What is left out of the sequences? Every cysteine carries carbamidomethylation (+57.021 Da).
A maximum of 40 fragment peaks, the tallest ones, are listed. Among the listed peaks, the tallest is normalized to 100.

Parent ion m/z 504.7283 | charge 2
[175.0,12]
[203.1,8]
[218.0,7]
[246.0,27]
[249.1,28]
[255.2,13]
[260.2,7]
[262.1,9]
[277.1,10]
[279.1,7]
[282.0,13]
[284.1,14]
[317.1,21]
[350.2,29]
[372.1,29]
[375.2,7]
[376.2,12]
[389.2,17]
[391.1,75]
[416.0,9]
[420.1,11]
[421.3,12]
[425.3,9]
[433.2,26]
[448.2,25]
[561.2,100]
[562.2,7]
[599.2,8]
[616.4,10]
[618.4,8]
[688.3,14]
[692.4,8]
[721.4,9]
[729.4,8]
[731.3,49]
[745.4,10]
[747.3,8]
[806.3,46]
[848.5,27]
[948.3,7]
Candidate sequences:
#1 AMNMPAMSR 99%
Modified residues: none
Formula: C39H69N13O12S3
Theoretical neutral mass: 1007.4351 Da
Precursor mass error: +6.9 ppm
Intensity explained: 34%
Backbone bonds with an ion: 4 of 8
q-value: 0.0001
Measured neutral mass: 1007.442 Da
Stretches of unproven order: A1-M2, P5-M7, S8-R9
Labelled peaks: 175.0: y1 or a2; 203.1: b2; 262.1: y2; 317.1: b3; 375.2: y3-18; 448.2: b4; 561.2: y5; 562.2: y5 13C; 599.2: b6-17; 692.4: y6; 747.3: b7; 806.3: y7

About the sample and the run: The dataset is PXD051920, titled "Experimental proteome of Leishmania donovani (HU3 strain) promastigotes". The sample under study is from Leishmania donovani. The sample was digested using trypsin. These spectra were measured on LTQ Orbitrap Velos. Fragment m/z values are accurate only to about 0.5.